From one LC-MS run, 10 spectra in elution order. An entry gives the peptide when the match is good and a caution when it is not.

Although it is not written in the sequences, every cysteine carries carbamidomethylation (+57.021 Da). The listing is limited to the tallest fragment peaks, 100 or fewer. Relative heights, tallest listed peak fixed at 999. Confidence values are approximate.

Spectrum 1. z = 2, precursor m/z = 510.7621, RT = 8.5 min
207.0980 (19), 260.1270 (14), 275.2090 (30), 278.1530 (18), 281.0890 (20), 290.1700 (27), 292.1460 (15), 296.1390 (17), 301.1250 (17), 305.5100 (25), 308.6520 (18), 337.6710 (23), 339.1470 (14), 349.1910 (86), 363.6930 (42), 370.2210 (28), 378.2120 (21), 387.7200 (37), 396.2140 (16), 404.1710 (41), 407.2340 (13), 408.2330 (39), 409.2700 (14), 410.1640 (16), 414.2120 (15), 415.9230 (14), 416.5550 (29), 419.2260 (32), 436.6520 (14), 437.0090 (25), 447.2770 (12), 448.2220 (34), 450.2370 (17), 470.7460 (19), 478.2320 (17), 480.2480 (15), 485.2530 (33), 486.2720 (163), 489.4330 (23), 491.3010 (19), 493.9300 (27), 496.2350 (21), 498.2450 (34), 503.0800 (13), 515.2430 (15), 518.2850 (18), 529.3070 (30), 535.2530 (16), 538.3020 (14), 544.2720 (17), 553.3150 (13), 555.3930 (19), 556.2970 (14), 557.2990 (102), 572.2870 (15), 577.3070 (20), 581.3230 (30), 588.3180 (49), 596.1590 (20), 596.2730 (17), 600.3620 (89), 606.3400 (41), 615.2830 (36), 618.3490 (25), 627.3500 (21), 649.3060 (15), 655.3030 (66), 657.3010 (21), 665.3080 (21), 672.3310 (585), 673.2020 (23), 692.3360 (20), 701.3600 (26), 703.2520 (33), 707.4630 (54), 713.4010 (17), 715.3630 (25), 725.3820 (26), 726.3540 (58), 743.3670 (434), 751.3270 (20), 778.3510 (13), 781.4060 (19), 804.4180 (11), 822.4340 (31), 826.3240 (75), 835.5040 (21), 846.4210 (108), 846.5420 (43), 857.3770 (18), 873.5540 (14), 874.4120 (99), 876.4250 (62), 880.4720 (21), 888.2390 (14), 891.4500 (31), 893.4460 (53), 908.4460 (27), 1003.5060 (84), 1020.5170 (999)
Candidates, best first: {"RLTDADAMK": "highly likely"}
Molecular formula: C41H73N13O15S | Theoretical neutral mass: 1019.5070 Da | Protein: ATP synthase F(1) complex subunit alpha, mitochondrial (ATP5F1A, P25705) | Order not shown by the fragments: R1-L2, T3-D4
Identified fragments: [(278.1530, "y(2)+"), (349.1910, "y(3)+"), (535.2530, "y(5)+"), (751.3270, "y(7)+"), (486.2720, "b(4)+"), (557.2990, "b(5)+"), (672.3310, "b(6)+"), (743.3670, "b(7)+"), (874.4120, "b(8)+"), (655.3030, "b(6)-NH3+"), (857.3770, "b(8)-NH3+"), (529.3070, "a(5)+"), (1020.5170, "parent+")]

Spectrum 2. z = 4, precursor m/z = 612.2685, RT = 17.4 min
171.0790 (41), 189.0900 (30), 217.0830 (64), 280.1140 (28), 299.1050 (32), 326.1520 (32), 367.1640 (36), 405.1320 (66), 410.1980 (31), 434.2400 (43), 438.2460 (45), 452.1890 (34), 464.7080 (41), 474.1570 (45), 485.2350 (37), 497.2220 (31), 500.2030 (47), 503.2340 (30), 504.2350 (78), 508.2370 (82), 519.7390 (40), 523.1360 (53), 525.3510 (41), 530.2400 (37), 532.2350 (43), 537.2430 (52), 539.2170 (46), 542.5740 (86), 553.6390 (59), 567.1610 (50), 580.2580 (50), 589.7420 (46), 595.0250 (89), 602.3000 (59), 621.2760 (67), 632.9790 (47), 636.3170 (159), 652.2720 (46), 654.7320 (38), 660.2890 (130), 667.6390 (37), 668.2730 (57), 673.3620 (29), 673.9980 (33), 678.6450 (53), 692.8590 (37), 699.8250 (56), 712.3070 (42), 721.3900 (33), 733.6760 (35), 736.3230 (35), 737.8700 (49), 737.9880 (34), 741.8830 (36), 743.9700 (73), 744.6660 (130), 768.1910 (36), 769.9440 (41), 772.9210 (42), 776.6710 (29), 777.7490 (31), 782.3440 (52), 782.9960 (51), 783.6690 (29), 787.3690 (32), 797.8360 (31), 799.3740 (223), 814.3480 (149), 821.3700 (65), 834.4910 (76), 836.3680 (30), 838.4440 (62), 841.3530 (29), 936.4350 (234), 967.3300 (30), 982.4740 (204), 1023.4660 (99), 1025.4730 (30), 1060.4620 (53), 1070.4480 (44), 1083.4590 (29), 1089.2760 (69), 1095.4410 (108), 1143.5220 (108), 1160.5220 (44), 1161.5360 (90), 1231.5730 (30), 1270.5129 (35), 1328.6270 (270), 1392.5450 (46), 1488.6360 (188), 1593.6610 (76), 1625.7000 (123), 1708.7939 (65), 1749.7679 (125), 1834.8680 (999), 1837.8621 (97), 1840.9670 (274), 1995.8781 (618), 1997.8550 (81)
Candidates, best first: {"TDSFCPLHCPAHSHYSICTR": "almost certain"}
Molecular formula: C103H152N32O32S3 | Theoretical neutral mass: 2445.0413 Da | Protein: IgGFc-binding protein (FCGBP, Q9Y6R7) | Order not shown by the fragments: S3-F4, C5-P6, S16-R20
Identified fragments: [(636.3170, "y(5)+"), (799.3740, "y(6)+"), (936.4350, "y(7)+"), (1023.4660, "y(8)+"), (1160.5220, "y(9)+"), (1231.5730, "y(10)+"), (1328.6270, "y(11)+"), (1488.6360, "y(12)+"), (1625.7000, "y(13)+"), (542.5740, "y(13)+++"), (580.2580, "y(14)+++"), (1995.8781, "y(16)+"), (782.3440, "y(19)+++"), (217.0830, "b(2)+"), (712.3070, "b(12)++"), (503.2340, "y(8)-H2O++"), (1143.5220, "y(9)-NH3+"), (736.3230, "y(12)-NH3++"), (189.0900, "a(2)+"), (508.2370, "internal-CPLH")]

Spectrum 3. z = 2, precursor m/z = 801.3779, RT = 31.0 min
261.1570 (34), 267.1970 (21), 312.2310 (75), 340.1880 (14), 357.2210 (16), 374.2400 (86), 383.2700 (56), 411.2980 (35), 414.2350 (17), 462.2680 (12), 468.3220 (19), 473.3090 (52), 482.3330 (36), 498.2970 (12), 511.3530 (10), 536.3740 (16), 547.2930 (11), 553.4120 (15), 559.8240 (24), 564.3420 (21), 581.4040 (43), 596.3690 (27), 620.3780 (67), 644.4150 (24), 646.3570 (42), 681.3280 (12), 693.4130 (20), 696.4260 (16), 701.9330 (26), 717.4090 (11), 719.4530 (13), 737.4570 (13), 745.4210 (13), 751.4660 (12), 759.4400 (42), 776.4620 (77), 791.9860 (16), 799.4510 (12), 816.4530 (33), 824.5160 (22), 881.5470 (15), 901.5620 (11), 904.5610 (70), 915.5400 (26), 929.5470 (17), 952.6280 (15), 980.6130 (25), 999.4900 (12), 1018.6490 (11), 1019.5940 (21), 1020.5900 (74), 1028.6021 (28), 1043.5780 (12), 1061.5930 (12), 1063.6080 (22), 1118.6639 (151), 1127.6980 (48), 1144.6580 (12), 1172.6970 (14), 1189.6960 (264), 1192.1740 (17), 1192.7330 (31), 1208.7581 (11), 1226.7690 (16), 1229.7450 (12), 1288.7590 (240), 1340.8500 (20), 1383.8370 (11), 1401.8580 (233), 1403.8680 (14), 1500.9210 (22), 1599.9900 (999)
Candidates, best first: no reliable match
Part of the spectrum fits: VVLVAVDKGVFVLNK [z=2] - y(2)+ 261.1570, b(3)+ 312.2310, y(3)+ 374.2400, b(4)+ 411.2980, y(4)+ 473.3090, b(5)+ 482.3330, b(6)+ 581.4040, y(5)+ 620.3780, b(7)+ 696.4260, y(7)+ 776.4620, b(9)+ 881.5470, y(8)+ 904.5610, b(10)+ 980.6130, y(9)+ 1019.5940, y(10)+ 1118.6639, y(11)+ 1189.6960, y(12)+ 1288.7590, y(14)+ 1500.9210

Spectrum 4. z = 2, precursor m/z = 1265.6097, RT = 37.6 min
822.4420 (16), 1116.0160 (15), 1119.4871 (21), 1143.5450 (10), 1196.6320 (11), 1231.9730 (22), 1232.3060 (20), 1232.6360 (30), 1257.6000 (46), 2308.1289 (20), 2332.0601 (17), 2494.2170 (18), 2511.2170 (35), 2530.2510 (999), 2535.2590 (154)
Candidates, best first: {"VVTFCDYAYNTFQVTTGGM[Oxidation]VLK": "about even"}
Identified fragments: [(822.4420, "y(8)+"), (1196.6320, "y(11)+"), (1116.0160, "y(19)++"), (2332.0601, "y(20)+"), (1119.4871, "b(9)+")]

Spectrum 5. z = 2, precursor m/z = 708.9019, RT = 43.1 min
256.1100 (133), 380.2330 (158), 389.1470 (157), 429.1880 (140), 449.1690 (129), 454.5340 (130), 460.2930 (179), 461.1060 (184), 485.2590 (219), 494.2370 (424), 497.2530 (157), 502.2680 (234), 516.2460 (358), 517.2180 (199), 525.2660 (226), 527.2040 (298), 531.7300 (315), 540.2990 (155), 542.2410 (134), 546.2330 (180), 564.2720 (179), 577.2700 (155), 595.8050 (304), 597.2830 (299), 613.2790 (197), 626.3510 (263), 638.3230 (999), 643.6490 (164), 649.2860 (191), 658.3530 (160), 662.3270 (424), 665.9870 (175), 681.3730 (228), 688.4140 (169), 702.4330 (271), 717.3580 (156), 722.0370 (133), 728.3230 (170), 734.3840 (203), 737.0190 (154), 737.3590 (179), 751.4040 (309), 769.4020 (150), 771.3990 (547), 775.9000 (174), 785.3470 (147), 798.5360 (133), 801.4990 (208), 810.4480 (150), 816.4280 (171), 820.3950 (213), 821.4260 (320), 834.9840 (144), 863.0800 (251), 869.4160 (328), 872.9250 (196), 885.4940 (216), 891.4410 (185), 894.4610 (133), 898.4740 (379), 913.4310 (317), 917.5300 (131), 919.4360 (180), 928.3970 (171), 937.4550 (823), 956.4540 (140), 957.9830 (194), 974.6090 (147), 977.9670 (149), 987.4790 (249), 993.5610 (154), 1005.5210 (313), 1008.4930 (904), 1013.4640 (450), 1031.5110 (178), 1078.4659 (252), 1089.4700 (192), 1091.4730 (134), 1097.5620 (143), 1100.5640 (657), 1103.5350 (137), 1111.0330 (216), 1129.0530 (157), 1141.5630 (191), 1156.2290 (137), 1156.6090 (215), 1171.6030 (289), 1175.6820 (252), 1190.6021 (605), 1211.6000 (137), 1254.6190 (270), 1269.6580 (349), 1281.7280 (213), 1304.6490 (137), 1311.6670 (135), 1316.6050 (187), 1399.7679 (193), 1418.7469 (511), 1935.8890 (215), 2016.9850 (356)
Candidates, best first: unknown

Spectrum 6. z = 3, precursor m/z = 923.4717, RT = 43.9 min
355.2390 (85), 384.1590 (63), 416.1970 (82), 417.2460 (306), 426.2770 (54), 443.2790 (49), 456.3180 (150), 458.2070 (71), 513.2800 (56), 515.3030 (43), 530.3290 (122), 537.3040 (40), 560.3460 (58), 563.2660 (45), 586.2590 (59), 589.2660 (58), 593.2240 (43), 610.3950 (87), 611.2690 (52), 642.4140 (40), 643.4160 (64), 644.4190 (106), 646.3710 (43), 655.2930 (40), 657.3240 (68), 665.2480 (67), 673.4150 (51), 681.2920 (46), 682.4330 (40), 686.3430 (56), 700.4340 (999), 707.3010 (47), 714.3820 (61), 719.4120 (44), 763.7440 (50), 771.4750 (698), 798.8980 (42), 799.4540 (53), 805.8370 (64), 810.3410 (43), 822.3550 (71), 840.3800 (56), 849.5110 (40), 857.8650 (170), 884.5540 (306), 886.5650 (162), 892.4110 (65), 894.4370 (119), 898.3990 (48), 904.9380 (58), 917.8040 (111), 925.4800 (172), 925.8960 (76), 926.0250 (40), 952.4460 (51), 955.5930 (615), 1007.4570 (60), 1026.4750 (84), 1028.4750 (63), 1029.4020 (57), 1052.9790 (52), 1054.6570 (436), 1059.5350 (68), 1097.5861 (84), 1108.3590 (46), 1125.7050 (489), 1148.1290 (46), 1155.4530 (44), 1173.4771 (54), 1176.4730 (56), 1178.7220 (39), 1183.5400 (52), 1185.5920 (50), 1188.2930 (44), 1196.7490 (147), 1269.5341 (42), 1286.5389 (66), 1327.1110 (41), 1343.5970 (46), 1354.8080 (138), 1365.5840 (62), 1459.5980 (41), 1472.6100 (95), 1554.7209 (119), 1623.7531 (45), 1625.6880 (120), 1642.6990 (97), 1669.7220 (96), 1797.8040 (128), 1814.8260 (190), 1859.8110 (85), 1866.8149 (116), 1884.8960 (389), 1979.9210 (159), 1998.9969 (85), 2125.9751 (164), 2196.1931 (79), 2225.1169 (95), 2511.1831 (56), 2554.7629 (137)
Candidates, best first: {"EKYCTFNDDIQGTAAVALAGLLAAQK": "highly likely"}
Molecular formula: C121H194N32O40S | Theoretical neutral mass: 2767.3851 Da | Protein: NAD-dependent malic enzyme, mitochondrial (ME2, P23368) | Order not shown by the fragments: E1-I10, G12-T13, A23-K26
Identified fragments: [(417.2460, "y(4)+"), (530.3290, "y(5)+"), (643.4160, "y(6)+"), (700.4340, "y(7)+"), (771.4750, "y(8)+"), (884.5540, "y(9)+"), (955.5930, "y(10)+"), (1054.6570, "y(11)+"), (1125.7050, "y(12)+"), (1196.7490, "y(13)+"), (1354.8080, "y(15)+"), (1286.5389, "b(10)+"), (822.3550, "b(14)++"), (857.8650, "b(15)++"), (2125.9751, "b(20)+"), (1155.4530, "b(9)-H2O+"), (1625.6880, "b(14)-H2O+"), (898.3990, "b(16)-H2O++"), (1866.8149, "b(17)-H2O+"), (1979.9210, "b(18)-H2O+"), (1026.4750, "b(19)-NH3++"), (917.8040, "parent-NH3+++")]

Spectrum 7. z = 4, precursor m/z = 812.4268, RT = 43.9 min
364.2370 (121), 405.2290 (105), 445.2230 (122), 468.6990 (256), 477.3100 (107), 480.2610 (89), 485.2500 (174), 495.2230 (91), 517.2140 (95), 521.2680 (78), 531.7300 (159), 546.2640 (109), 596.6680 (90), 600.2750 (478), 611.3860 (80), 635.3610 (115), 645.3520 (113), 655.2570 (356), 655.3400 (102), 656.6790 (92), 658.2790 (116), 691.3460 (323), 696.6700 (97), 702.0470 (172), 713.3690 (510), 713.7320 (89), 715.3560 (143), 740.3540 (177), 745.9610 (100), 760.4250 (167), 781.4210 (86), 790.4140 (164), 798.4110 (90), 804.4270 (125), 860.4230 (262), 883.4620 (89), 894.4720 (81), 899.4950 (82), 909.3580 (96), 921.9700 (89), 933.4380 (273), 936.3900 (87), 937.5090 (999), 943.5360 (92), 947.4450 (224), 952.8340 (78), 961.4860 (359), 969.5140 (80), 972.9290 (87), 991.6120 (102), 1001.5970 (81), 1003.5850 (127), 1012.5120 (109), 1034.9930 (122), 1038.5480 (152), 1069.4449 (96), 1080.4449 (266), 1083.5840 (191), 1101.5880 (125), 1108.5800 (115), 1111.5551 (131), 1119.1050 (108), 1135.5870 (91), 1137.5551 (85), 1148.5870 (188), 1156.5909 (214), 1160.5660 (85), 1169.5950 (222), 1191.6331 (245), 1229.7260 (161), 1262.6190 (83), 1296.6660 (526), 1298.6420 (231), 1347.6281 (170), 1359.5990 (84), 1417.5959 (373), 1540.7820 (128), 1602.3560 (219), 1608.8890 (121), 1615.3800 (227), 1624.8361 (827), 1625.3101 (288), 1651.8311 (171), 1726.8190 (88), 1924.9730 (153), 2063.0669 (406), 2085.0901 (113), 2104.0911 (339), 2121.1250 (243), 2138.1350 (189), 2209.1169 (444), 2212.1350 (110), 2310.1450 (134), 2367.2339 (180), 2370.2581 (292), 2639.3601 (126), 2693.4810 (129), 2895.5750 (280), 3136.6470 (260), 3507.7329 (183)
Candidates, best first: {"LLHLEGNLLHQLHPSTFSTFTFLDYFR": "highly likely"}
Molecular formula: C154H224N38O40 | Theoretical neutral mass: 3245.6662 Da | Protein: Matrix-remodeling-associated protein 5 (MXRA5, Q9NR99) | Order not shown by the fragments: L1-H3, E5-L9, H10-L12, H13-F20, Y25-R27
Identified fragments: [(485.2500, "y(3)+"), (600.2750, "y(4)+"), (713.3690, "y(5)+"), (860.4230, "y(6)+"), (961.4860, "y(7)+"), (933.4380, "y(15)++"), (364.2370, "b(3)+"), (477.3100, "b(4)+"), (1003.5850, "b(9)+"), (546.2640, "y(8)-NH3++"), (2121.1250, "b(19)-H2O+"), (2370.2581, "b(21)-NH3+")]

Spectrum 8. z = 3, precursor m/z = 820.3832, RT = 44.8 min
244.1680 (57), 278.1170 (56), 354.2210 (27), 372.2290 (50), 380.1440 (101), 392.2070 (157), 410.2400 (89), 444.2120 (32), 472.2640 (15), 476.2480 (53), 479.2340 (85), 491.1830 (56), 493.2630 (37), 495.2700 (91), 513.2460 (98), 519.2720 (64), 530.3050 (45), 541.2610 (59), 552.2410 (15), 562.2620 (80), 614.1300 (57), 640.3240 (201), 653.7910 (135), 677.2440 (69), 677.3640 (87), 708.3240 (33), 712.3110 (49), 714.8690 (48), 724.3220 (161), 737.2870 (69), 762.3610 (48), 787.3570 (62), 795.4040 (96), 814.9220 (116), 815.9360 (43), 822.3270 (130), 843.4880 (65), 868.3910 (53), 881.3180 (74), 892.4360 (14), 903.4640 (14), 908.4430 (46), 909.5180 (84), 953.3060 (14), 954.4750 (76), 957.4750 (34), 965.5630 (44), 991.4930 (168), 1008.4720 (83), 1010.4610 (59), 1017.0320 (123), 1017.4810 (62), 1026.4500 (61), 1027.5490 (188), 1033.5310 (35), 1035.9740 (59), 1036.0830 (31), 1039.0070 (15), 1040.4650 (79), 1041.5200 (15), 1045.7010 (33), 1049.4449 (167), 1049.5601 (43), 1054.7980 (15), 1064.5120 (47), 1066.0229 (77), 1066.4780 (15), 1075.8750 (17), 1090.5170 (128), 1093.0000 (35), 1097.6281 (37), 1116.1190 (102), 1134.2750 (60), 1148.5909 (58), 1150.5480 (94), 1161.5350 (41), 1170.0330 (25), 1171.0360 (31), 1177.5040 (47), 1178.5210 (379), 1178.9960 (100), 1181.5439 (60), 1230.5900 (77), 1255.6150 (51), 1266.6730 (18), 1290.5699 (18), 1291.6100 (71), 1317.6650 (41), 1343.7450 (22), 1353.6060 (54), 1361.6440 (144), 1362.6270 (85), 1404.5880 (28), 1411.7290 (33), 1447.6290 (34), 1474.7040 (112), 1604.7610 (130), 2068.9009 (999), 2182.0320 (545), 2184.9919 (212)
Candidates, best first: {"NYISQYSEIAIQMMM[Oxidation]HMQPK": "highly likely", "NYISQYSEIAIQM[Oxidation]MMHMQPK": "less likely"}
Same sequence; the site is what is uncertain.
Molecular formula: C106H167N27O32S4 | Theoretical neutral mass: 2458.1153 Da | Protein: Prosaposin (PSAP, P07602) | Order not shown by the fragments: N1-Y2, S4-E8, H16-M17, P19-K20
Identified fragments (top candidate): [(244.1680, "y(2)+"), (372.2290, "y(3)+"), (640.3240, "y(5)+"), (787.3570, "y(6)+"), (1049.4449, "y(8)+"), (1177.5040, "y(9)+"), (1290.5699, "y(10)+"), (1361.6440, "y(11)+"), (1474.7040, "y(12)+"), (2068.9009, "y(17)+"), (2182.0320, "y(18)+"), (278.1170, "b(2)+"), (1026.4500, "y(17)-NH3++"), (380.1440, "internal-YSE")]

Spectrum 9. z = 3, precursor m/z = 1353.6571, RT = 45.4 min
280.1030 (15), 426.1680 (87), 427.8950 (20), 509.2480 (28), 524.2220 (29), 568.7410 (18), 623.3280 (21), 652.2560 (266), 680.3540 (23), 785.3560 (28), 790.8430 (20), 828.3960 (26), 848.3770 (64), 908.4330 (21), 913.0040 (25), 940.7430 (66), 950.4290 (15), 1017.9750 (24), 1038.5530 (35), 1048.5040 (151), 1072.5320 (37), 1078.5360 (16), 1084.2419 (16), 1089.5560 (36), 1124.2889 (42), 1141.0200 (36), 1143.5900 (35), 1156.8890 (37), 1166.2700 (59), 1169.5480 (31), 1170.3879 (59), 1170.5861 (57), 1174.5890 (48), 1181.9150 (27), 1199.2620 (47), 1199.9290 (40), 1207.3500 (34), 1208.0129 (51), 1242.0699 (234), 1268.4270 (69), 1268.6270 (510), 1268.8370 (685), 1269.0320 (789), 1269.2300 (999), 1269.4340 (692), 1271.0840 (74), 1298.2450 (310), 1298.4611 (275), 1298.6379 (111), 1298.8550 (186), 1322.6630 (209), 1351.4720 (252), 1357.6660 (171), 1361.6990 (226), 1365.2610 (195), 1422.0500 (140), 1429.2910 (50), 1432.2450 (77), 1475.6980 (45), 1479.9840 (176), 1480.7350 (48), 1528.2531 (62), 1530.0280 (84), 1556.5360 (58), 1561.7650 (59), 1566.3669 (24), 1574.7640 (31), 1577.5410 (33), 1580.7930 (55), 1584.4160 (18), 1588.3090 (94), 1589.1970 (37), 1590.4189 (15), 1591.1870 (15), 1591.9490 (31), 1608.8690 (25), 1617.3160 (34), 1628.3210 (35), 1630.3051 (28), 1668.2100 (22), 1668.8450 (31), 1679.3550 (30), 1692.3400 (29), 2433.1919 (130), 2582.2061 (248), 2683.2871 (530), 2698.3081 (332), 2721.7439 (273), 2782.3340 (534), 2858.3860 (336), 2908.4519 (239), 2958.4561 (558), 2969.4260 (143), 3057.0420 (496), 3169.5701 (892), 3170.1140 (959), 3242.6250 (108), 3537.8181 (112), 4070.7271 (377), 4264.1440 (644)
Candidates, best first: unidentified

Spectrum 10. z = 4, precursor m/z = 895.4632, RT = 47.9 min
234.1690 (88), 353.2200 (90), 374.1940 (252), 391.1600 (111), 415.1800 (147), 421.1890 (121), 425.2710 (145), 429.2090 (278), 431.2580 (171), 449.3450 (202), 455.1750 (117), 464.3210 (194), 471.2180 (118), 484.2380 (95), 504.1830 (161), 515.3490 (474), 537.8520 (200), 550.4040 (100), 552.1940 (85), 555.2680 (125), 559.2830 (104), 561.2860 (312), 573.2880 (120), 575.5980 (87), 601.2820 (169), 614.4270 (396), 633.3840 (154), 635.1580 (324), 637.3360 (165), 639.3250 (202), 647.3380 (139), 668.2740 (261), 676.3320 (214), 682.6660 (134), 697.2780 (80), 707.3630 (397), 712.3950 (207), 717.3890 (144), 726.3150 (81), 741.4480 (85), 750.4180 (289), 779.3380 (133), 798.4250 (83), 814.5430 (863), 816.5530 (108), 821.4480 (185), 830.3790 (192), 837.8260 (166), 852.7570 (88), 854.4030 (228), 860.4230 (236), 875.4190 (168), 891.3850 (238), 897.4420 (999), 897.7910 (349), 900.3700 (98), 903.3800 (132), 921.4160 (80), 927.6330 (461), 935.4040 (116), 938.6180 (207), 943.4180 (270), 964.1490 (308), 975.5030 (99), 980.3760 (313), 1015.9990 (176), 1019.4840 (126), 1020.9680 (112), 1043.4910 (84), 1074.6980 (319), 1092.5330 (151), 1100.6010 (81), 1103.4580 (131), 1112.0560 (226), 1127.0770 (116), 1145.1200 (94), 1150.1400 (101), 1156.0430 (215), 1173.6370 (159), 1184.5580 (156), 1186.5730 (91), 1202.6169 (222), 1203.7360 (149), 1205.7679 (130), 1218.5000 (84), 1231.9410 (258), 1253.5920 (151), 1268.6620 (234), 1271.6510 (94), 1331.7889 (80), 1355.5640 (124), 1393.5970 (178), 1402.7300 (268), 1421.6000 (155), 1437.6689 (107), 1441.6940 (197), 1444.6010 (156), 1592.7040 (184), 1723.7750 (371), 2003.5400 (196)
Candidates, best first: {"AVIDEIFQGLDANQDEQVDFQEFISLVAIALK": "about even"}
Identified fragments: [(515.3490, "y(5)+"), (614.4270, "y(6)+"), (814.5430, "y(8)+"), (927.6330, "y(9)+"), (464.3210, "y(9)++"), (1074.6980, "y(10)+"), (537.8520, "y(10)++"), (1203.7360, "y(11)+"), (1331.7889, "y(12)+")]

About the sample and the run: Biological source: Homo sapiens. Peptides were produced with trypsin as the protease. Instrument of acquisition: maXis.